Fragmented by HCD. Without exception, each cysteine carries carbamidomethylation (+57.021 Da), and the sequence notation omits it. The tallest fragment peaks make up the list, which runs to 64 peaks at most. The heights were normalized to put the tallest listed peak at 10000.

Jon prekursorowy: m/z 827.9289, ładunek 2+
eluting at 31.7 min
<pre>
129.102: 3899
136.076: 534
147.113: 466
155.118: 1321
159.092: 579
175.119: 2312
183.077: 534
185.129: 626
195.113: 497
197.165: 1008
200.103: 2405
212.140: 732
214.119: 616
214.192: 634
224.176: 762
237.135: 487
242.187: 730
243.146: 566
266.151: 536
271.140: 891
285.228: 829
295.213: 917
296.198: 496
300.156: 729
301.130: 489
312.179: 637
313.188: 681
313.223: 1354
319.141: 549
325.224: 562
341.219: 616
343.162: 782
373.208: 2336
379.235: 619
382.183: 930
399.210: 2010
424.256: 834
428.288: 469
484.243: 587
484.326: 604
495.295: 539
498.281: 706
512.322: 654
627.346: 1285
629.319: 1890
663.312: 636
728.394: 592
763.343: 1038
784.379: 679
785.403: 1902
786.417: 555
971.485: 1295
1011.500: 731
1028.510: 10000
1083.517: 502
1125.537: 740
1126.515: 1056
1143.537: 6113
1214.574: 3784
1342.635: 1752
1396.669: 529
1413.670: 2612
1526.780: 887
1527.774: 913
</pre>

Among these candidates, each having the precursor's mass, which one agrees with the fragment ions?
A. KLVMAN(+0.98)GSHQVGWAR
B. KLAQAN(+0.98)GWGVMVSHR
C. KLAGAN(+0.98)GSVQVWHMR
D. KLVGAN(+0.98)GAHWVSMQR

Answer B: KLAQAN(+0.98)GWGVMVSHR. The b and y ions that match come to 4 for A, 17 for B, 7 for C and 4 for D.

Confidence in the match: 0.99
Ions assigned: y1 (175.119); y2 (312.179); y3 (399.210); y4 (498.281); y5 (629.319); y6 (728.394); y7 (785.403); y8 (971.485); y9 (1028.510); y10 (1143.537); y11 (1214.574); y12 (1342.635); y13 (1413.670); b2 (242.187); b3 (313.223); b5 (512.322); b6 (627.346); y3-NH3 (382.183); y10-H2O (1125.537); y10-NH3 (1126.515); y12-NH3^2+ (663.312); b2-H2O (224.176); b3-H2O (295.213); b3-NH3 (296.198); b4-NH3 (424.256); b5-NH3 (495.295); a2 (214.192); a3 (285.228); a5 (484.326); int. LA (185.129); int. AQ (200.103); int. AQA (271.140); int. GWG (301.130); int. LAQ (313.188); immonium W (159.092)